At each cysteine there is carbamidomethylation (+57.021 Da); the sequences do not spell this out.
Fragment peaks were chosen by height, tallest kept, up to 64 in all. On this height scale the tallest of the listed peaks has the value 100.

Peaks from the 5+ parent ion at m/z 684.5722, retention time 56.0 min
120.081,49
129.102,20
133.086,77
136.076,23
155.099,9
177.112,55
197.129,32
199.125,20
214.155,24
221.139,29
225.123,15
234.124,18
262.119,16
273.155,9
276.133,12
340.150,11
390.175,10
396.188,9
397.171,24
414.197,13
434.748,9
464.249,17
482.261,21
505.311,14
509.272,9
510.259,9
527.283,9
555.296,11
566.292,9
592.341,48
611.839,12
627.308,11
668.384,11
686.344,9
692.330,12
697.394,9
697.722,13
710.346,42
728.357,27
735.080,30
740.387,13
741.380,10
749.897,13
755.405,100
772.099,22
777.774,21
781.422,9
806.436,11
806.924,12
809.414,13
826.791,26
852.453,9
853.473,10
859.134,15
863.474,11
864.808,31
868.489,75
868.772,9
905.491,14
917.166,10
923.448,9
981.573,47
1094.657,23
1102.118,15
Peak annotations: 505.311 = y4+, 592.341 = y5+ +S, 755.405 = y6+ +Y, 868.489 = y7+ +L, 434.748 = y7++, 981.573 = y8+ +I, 1094.657 = y9+ +L, 697.394 = y17+++, 1102.118 = y18++ +L, 735.080 = y18+++, 777.774 = y19+++ +Q, 826.791 = y20+++ +F, 864.808 = y21+++ +N, 414.197 = b4+, 527.283 = b5+ +I, 728.357 = b8+ +GSG, 129.102 = y1-H2O+, 225.123 = b2-NH3+, 340.150 = b3-NH3+, 396.188 = b4-H2O+, 397.171 = b4-NH3+, 509.272 = b5-H2O+, 510.259 = b5-NH3+, 566.292 = b6-H2O+, 710.346 = b8-H2O+, 809.414 = b9-H2O+, 214.155 = a2+, 234.124 = int NF-CO, 262.119 = int NF, 276.133 = int FQ, 390.175 = int NFQ, 120.081 = F immonium, 136.076 = Y immonium
Peptide matches:
#1 QIDGIGSGVNFQLNNQHKFNILILYSTTRK 0.90
PTMs: none
Chemical formula: C153H244N44O45
Precursor error: +2.6 ppm
Intensity explained: 61%
Bonds covered: 14 of 29
Source protein: F-box only protein 4 (FBXO4, Q9UKT5)
Position in protein: 213-242
Protein's organism: Homo sapiens
Precursor neutral mass: 3417.825 Da
Stretches of unproven order: Q1-G4, G6-G8, N14-I21, T27-K30

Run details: The sample was prepared from Homo sapiens. The protease here was trypsin. Dissociation method: HCD.